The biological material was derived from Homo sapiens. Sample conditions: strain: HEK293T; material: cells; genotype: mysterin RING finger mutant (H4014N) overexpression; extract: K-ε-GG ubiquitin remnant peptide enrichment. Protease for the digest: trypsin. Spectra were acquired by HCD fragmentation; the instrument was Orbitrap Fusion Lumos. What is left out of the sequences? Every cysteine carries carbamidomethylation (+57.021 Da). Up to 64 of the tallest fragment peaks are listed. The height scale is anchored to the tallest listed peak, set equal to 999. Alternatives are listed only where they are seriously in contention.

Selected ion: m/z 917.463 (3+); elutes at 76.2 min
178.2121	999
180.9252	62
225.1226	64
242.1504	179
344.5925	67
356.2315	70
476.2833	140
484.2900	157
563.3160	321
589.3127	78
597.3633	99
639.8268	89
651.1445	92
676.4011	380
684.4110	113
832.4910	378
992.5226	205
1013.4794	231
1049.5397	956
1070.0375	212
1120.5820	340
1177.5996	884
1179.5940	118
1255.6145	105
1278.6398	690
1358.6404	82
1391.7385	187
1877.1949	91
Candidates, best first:
  IQK[+114.0429]LSLQNCCLTGAGCGVLSSTLR (0.99)
Modified residues: a diglycine remnant of ubiquitin on K3
Theoretical neutral mass: 2749.3673 Da
Intensity explained: 71%
Bonds covered: 13 of 23
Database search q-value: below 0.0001
Organism: Homo sapiens
Ions assigned:
m/z 476.2833: y4
m/z 563.3160: y5
m/z 676.4011: y6
m/z 832.4910: y8
m/z 992.5226: y9
m/z 1049.5397: y10
m/z 1120.5820: y11
m/z 1177.5996: y12
m/z 589.3127: y12^2
m/z 1278.6398: y13
m/z 639.8268: y13^2
m/z 1391.7385: y14
m/z 242.1504: b2
m/z 484.2900: b3
m/z 684.4110: b5
m/z 225.1226: b2-17
m/z 356.2315: int(K[+114.0429]L)